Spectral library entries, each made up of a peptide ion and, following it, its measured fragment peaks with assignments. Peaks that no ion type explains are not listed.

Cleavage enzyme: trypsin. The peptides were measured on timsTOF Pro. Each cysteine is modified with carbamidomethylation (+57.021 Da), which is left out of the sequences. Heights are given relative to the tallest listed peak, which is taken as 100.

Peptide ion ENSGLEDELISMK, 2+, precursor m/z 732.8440
-----
365.182 95 "y3"
370.134 40 "b4-18"
478.270 19 "y4"
483.220 38 "b5-18"
484.198 18 "b5-17"
487.197 26 "LEDE internal"
591.346 41 "y5"
720.389 64 "y6"
835.416 85 "y7"
856.331 27 "b8-18"
946.440 18 "y8-18"
964.457 94 "y8"
965.459 98 "y8 13C"
966.469 100 "y8 13C2"
1134.557 30 "y10"
1221.590 22 "y11"
-----
How sure: very strong